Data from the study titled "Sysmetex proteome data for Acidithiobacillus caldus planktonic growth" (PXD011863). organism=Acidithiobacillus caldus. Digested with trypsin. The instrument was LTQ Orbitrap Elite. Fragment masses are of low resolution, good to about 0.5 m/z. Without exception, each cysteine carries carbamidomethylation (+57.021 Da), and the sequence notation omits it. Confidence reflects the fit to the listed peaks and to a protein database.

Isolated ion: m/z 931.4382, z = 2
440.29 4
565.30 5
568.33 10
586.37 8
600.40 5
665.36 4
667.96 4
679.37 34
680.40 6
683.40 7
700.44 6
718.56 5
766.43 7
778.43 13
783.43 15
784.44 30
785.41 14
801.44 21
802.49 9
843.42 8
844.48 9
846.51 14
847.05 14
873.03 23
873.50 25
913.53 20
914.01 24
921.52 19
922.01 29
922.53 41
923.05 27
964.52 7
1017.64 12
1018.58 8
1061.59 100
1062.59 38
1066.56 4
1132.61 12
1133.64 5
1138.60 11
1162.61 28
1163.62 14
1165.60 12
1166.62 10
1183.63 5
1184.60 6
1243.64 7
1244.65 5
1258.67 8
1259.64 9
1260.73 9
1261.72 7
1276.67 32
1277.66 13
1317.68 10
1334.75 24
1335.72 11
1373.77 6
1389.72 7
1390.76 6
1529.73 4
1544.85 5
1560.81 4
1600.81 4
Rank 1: AGDQTLNTPWVNTSDSR, 0.99
Modifications: none
Chemical formula: C77H120N24O30
Calculated monoisotopic mass: 1860.8602 Da
Mass error: +0.9 ppm
Intensity explained: 55%
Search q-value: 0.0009
Protein match: Outer membrane porin (BAE27_02545, A0A1E7YVS3)
Measured neutral mass: 1860.862 Da
Order not shown by the fragments: A1-T5, T13-R17
Fragment matches: {"565.30": "y(5)", "568.33": "b(6)-H2O", "586.37": "b(6)", "679.37": "y(6)", "680.40": "y(6) M+1", "683.40": "b(7)-NH3", "700.44": "b(7)", "778.43": "y(7)", "783.43": "b(8)-H2O", "784.44": "b(8)-NH3", "785.41": "b(8)-NH3 M+1", "801.44": "b(8)", "802.49": "b(8) M+1", "922.53": "parent-H2O++", "964.52": "y(8)", "1061.59": "y(9)", "1062.59": "y(9) M+1", "1066.56": "b(10)-H2O", "1162.61": "y(10)", "1163.62": "y(10) M+1", "1165.60": "b(11)-H2O", "1183.63": "b(11)", "1258.67": "y(11)-H2O", "1259.64": "y(11)-NH3", "1276.67": "y(11)", "1277.66": "y(11) M+1", "1389.72": "y(12)", "1390.76": "y(12) M+1"}